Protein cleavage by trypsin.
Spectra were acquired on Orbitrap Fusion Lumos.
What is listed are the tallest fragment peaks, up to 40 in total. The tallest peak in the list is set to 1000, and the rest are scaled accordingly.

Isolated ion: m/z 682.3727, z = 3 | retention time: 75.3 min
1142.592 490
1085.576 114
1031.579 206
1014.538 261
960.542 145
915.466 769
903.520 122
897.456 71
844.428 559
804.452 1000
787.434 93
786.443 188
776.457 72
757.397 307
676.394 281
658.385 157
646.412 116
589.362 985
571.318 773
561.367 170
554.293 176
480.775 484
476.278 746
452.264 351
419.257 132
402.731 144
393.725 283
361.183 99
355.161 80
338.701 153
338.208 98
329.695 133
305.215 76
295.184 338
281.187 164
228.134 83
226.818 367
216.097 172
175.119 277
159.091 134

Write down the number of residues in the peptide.
Residues: 17.

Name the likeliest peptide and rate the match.
(tmtpro)-NGISQVGAVASWPIADR, probability 99%

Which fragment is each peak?
159.09 imm(W), 175.12 y1, 216.10 SQ internal, 228.13 QV internal, 305.22 tag ion, 361.18 y3, 419.26 b1, 476.28 b2, 554.29 y5-NH3, 561.37 a3, 571.32 y5, 589.36 b3, 658.39 b4-H2O, 676.39 b4, 757.40 y6, 776.46 a5, 786.44 b5-H2O, 787.43 b5-NH3, 804.45 b5, 844.43 y7, 897.46 y8-H2O, 903.52 b6, 915.47 y8, 960.54 b7, 1014.54 y9, 1031.58 b8, 1085.58 y10, 1142.59 y11